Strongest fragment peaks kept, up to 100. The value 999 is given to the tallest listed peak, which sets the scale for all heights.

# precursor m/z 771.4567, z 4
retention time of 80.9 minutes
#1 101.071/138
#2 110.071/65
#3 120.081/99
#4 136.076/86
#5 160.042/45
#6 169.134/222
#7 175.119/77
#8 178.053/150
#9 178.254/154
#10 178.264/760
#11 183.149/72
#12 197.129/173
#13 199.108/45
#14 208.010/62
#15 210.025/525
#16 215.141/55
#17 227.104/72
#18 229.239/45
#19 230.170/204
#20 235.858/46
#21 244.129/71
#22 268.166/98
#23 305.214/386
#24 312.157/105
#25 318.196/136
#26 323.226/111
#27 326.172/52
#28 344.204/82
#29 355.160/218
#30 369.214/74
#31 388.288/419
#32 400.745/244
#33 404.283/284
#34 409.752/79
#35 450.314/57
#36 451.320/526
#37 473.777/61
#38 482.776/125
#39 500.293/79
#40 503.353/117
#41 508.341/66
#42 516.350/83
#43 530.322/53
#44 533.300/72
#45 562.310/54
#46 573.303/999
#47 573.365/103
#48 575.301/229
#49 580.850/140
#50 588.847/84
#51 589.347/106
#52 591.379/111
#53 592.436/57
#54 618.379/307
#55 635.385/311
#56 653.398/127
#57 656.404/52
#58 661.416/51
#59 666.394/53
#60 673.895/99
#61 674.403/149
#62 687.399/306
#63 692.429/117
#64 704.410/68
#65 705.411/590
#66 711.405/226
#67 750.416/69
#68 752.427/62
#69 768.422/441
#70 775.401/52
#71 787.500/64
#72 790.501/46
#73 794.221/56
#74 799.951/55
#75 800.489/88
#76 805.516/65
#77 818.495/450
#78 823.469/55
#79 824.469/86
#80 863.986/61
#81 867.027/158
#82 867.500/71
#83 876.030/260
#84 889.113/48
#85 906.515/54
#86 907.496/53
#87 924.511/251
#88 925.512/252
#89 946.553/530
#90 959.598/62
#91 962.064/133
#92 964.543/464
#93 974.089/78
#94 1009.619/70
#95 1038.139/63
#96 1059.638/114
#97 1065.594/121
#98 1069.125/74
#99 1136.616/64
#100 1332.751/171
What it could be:
- (tmtpro)-VVDSLQLTGTK(tmtpro)PVATPVDW(ox)K(tmtpro) [strong]
Mods: a TMTpro tag on the N-terminus, a TMTpro tag on K11, oxidation on W19 and a TMTpro tag on K20; Monoisotopic mass: 3081.7896 Da; Error: +2.6 ppm; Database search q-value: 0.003; Organism: Mus musculus
Identified fragments: 451.320 y1, 653.398 y2, 768.422 y3, 964.543 y5, 482.776 y5^2, 1065.594 y6, 533.300 y6^2, 1332.751 y9, 962.064 y12^2, 1069.125 y14^2, 404.283 b1, 503.353 b2, 618.379 b3, 705.411 b4, 818.495 b5, 946.553 b6, 1059.638 b7, 876.030 b11^2, 974.089 b13^2, 1009.619 b14^2, 635.385 y2-H2O, 750.416 y3-H2O, 687.399 b4-H2O, 800.489 b5-H2O, 867.027 b11-H2O^2, 790.501 a5, 268.166 internal PVA, 312.157 internal PVD, 369.214 internal PVAT, 573.365 internal GTK(tmtpro)-H2O, 591.379 internal GTK(tmtpro), 692.429 internal TGTK(tmtpro), 101.071 Imm-Q, 305.214 tag ion

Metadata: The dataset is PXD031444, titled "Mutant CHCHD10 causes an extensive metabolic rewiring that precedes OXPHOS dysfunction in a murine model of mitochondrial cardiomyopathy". The sample originates from Mus musculus. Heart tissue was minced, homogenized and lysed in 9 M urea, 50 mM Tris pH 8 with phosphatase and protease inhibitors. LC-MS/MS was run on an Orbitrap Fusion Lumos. Experimental condition: material: heart. Protein cleavage by trypsin. Mass spectrometer Orbitrap Fusion Lumos, fragmentation HCD.